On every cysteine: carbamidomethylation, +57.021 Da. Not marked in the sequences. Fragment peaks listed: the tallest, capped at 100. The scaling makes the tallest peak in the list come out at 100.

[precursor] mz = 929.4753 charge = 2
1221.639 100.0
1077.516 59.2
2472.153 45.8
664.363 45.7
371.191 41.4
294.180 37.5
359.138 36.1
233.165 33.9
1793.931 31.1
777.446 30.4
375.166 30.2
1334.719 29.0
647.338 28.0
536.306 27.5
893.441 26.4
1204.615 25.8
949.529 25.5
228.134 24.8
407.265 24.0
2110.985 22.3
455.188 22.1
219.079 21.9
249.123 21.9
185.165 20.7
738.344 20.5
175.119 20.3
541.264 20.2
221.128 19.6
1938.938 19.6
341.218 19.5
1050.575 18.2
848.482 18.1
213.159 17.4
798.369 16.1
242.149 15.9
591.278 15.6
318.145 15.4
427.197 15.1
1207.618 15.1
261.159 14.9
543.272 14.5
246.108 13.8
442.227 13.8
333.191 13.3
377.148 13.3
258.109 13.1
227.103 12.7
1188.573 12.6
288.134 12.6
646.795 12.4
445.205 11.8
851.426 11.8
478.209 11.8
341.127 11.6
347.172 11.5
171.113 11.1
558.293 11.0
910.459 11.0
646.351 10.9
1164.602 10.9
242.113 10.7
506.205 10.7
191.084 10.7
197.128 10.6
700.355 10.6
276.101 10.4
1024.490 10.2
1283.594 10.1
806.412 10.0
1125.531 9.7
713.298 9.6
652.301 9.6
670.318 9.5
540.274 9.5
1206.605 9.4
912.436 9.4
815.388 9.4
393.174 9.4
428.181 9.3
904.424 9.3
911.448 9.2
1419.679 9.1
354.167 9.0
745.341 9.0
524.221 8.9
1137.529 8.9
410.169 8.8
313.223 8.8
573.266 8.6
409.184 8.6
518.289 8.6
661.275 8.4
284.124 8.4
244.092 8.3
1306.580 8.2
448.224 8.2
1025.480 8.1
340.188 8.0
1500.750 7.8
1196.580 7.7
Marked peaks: y2+ +FK = 294.180, y3+ +L = 407.265, y4+ +E = 536.306, y5+ +Q = 664.363, y6+ +I = 777.446, y7+ +A = 848.482, y8+ +T = 949.529, y9+ +T = 1050.575, y11+ +GN = 1221.639, y12+ +I = 1334.719, b2+ +MS = 219.079, b3+ +G = 276.101, b4+ +T = 377.148, b5+ +F = 524.221, y4-H2O+ = 518.289, y5-H2O+ = 646.351, y5-NH3+ = 647.338, y11-NH3+ = 1204.615, b4-H2O+ = 359.138, b5-H2O+ = 506.205, a2+ = 191.084, int SGT = 246.108, int IQE = 371.191, int SGTF = 393.174, int AIQE = 442.227
Candidate: MSGTFIGNTTAIQELFK
Confidence in the match: 0.99
Chemical formula: C83H132N20O26S; Calculated monoisotopic mass: 1856.9342 Da; Share of listed intensity explained: 36%; Bond coverage: 13 of 16; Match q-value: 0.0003; Precursor neutral mass: 1856.936 Da; Residues the ladder does not order: M1-S2, G7-N8, F16-K17

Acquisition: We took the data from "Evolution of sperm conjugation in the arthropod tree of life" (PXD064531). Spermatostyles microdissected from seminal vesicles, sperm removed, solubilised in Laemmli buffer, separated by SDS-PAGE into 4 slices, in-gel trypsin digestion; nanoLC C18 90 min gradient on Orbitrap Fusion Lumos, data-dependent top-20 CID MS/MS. Sample details: organism: Cuerna striata; material: spermatostyles (pooled from several males); extract: SDS-PAGE gel slice, in-gel tryptic digest; fraction: gel slice 3. Enzyme used for proteolysis: trypsin. The instrument used was Orbitrap Fusion Lumos.